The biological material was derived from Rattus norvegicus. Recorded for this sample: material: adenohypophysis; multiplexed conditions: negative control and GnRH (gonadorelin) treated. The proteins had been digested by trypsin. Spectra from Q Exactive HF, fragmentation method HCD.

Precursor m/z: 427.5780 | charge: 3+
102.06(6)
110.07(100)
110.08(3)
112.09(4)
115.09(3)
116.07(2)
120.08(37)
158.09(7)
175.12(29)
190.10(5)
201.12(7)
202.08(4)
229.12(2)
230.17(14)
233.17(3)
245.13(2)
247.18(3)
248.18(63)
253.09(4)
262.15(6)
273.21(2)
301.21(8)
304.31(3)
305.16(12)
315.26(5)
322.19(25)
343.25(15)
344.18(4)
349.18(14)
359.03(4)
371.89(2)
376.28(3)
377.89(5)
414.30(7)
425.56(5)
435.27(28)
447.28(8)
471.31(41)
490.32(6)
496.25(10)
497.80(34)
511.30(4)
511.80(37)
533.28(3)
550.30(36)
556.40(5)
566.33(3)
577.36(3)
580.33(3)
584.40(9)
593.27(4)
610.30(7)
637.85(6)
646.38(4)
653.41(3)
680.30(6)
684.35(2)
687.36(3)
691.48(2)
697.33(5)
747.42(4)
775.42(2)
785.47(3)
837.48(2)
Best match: [+229.1629]-ALGLSNFSSR 0.99
Modified residues: a TMT 6/10/11-plex tag on the N-terminus; Chemical formula: C53[13C]4H94N15[15N]O17; Intensity explained: 32%; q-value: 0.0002; Protein: Aldo-keto reductase family 1 member A1 (Akr1a1, P51635); Location: 158-167; Taxon: Rattus norvegicus; Order not shown by the fragments: none
Matched peaks: y1+ +R (175.12), y2+ +S (262.15), y3+ +S (349.18), y4+ +F (496.25), y5+ +N (610.30), y6+ +S (697.33), b1+ +[+229.1629]-A (301.21), b2+ +L (414.30), b3+ +G (471.31), b4+ +L (584.40), b6+ +SN (785.47), y1-NH3+ (158.09), y2-NH3+ (245.13), y5-NH3+ (593.27), y6-NH3+ (680.30), b5-H2O+ (653.41), a1+ (273.21), a4+ (556.40), imm(R-NH3) (112.09), imm(F) (120.08), whole tag (230.17)